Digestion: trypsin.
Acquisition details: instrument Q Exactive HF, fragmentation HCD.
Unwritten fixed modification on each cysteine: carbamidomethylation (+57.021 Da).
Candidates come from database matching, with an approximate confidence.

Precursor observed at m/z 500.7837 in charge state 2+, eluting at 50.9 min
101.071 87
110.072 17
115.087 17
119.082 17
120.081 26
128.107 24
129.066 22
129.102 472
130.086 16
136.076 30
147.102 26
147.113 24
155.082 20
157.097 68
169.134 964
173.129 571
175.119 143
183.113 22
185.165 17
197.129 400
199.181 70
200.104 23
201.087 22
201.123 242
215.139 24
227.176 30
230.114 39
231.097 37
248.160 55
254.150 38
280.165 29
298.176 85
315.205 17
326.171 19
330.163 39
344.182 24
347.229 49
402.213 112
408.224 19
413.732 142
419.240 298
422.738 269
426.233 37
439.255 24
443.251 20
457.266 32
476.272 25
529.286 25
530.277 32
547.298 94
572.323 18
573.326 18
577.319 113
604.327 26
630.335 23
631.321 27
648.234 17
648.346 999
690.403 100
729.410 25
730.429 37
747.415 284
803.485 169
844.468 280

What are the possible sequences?
GVPVTQPFR [0.99]

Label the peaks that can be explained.
175.119 y1; 419.240 y3; 547.298 y4; 648.346 y5; 747.415 y6; 844.468 y7; 422.738 y7++; 157.097 b2; 254.150 b3; 402.213 y3-NH3; 529.286 y4-H2O; 530.277 y4-NH3; 630.335 y5-H2O; 631.321 y5-NH3; 729.410 y6-H2O; 413.732 y7-H2O++; 129.102 a2; 169.134 int. VP-CO; 173.129 int. VT-CO; 183.113 int. VT-H2O; 197.129 int. VP; 201.123 int. VT; 230.114 int. TQ; 280.165 int. PVT-H2O; 298.176 int. PVT; 426.233 int. PVTQ; 101.071 Imm-Q; 120.081 Imm-F

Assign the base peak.
The peak at m/z 648.346 belongs to y5, i.e. the last 5 residues (TQPFR), charge 1+.

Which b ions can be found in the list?
b2 and b3.